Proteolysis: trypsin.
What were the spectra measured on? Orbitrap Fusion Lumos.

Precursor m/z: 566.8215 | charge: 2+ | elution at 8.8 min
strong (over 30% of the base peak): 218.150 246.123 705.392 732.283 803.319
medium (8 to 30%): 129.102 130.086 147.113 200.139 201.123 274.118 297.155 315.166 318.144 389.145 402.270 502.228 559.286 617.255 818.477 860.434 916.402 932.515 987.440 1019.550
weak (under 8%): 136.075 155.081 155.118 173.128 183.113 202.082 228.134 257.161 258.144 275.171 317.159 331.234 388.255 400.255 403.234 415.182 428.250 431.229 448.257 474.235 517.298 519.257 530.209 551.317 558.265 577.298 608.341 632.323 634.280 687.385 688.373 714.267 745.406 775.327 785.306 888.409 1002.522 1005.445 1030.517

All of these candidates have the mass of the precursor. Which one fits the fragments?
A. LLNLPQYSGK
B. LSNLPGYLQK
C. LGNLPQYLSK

B

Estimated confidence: confident
Assigned peaks: y1-H2O at 129.102; y1-NH3 at 130.086; immonium Y at 136.075; y1 at 147.113; a2 at 173.128; b2-H2O at 183.113; b2 at 201.123; y2-H2O at 257.161; y2-NH3 at 258.144; y2 at 275.171; b3-H2O at 297.155; b3 at 315.166; PGY internal at 318.144; y3 at 388.255; a4 at 400.255; b4 at 428.250; LPGY internal at 431.229; y4 at 551.317; PGYLQ internal at 559.286; y5 at 608.341; y6 at 705.392; y7 at 818.477; y8 at 932.515; y9-NH3 at 1002.522; y9 at 1019.550